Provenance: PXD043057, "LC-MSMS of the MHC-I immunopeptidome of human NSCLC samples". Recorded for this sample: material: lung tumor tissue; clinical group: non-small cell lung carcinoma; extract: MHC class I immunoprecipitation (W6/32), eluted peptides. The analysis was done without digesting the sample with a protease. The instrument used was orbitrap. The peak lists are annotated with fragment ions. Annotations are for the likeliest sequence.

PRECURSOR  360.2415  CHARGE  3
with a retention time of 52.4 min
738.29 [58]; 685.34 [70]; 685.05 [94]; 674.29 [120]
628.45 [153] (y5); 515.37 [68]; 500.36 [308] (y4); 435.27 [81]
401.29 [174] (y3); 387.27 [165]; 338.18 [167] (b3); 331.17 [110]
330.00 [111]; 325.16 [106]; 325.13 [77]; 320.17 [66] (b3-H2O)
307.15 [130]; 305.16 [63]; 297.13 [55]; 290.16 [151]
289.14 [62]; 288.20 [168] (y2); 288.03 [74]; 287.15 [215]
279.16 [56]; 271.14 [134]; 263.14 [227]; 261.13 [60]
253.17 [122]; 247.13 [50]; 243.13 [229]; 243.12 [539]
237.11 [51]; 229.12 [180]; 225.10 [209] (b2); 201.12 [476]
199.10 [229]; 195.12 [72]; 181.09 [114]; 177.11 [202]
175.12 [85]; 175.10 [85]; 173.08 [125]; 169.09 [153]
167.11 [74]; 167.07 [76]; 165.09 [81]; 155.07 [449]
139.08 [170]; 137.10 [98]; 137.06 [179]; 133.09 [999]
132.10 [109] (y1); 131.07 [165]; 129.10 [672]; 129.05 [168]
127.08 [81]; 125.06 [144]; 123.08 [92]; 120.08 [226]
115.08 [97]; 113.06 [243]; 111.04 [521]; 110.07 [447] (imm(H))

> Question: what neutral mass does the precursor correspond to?
First m/z − 1.00728, then × 3: 1077.703 Da.

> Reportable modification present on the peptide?
Nope.

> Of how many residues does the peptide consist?
Number of residues: 9.

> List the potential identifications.
HSLIKVLRL
ID confidence: 99%

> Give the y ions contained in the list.
y1, y2, y3, y4 and y5.

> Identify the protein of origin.
Vacuolar protein sorting-associated protein 33A (VPS33A, Q96AX1), residues 401 to 409.